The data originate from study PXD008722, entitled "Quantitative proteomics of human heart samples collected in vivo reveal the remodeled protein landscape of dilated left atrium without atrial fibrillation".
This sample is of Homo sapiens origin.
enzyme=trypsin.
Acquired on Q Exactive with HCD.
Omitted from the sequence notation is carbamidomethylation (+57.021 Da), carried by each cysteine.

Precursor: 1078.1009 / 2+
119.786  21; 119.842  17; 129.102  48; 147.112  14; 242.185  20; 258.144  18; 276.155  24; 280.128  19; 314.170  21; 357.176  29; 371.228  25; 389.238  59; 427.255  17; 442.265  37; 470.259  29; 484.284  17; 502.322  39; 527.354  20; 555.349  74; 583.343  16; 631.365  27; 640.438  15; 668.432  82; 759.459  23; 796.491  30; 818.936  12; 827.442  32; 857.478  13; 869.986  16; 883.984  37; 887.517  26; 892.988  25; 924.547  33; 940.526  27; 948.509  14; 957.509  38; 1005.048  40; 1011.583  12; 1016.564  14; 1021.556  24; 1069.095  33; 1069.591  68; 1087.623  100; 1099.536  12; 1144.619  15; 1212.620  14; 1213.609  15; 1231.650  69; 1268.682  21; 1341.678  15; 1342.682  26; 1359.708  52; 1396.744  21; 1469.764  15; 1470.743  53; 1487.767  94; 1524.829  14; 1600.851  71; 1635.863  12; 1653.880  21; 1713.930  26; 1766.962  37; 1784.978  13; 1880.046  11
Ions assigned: y1+ at 147.112; y2+ at 276.155; y3+ at 389.238; y4+ at 502.322; y5+ at 631.365; y6+ at 759.459; y7+ at 887.517; y8+ at 1016.564; y9+ at 1144.619; y10+ at 1231.650; y11+ at 1359.708; y12+ at 1487.767; y13+ at 1600.851; y14+ at 1713.930; y14++ at 857.478; y15+ at 1784.978; y15++ at 892.988; y16++ at 957.509; y17++ at 1021.556; b2+ at 242.185; b3+ at 371.228; b4+ at 442.265; b5+ at 555.349; b6+ at 668.432; b7+ at 796.491; b8+ at 924.547; b9+ at 1011.583; b11+ at 1268.682; b12+ at 1396.744; b13+ at 1524.829; b14+ at 1653.880; b14++ at 827.442; b15+ at 1766.962; b15++ at 883.984; b16+ at 1880.046; b16++ at 940.526; b17++ at 1005.048; y1-H2O+ at 129.102; y2-H2O+ at 258.144; y11-NH3+ at 1342.682; y12-H2O+ at 1469.764; y12-NH3+ at 1470.743; y16-H2O++ at 948.509; b14-H2O+ at 1635.863; b14-NH3++ at 818.936; a5+ at 527.354; a6+ at 640.438; prec-H2O++ at 1069.095; prec-NH3++ at 1069.591; int EAL at 314.170; int EALI at 427.255
Interpretation: IKEALIQQSQEQKEILEK [very strong]
Modified residues: none; Chemical formula: C94H163N25O32; Monoisotopic mass: 2154.1896 Da; Precursor error: -1.1 ppm; Share of listed intensity explained: 83%; Protein: Coiled-coil domain-containing protein 91 (CCDC91, Q7Z6B0); Position in protein: 273-290; Protein's organism: Homo sapiens; Stretches of unproven order: none